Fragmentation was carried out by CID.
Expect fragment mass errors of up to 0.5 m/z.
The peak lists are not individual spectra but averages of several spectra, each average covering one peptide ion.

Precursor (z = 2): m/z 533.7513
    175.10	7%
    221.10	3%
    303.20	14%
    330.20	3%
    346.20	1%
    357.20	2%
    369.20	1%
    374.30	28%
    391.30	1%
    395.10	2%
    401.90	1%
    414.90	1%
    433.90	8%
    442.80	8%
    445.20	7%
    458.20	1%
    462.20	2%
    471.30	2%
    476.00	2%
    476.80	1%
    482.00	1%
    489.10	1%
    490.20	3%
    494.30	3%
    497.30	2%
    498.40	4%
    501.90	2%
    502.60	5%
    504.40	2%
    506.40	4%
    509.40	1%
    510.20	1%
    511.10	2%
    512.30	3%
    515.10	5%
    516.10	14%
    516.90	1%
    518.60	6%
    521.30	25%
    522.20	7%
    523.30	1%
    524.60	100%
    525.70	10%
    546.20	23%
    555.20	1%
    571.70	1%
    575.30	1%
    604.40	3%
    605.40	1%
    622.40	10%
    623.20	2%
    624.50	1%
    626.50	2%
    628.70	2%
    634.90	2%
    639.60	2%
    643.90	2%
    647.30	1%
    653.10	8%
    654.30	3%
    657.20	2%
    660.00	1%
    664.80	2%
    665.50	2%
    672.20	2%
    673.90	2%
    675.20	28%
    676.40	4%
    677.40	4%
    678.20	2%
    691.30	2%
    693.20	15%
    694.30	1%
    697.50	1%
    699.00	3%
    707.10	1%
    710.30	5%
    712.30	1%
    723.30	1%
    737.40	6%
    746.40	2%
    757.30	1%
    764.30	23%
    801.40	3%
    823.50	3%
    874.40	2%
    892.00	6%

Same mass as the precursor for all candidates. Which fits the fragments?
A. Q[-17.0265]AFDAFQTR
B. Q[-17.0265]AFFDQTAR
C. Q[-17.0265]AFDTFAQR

Choose C, Q[-17.0265]AFDTFAQR. b and y ions matched in the spectrum: 9 for A, 7 for B and 14 for C.

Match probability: 0.99
Peak annotations:
- y1, 175.10
- y2, 303.20
- b3, 330.20
- y3, 374.30
- y7-H2O++, 433.90
- y7++, 442.80
- b4, 445.20
- y4, 521.30
- y4 isotope, 522.20
- parent-H2O++, 524.60
- b5, 546.20
- y5-H2O, 604.40
- y5-H2O isotope, 605.40
- y5, 622.40
- b6-H2O, 675.20
- b6, 693.20
- b6 isotope, 694.30
- y6, 737.40
- b7, 764.30
- b8-H2O, 874.40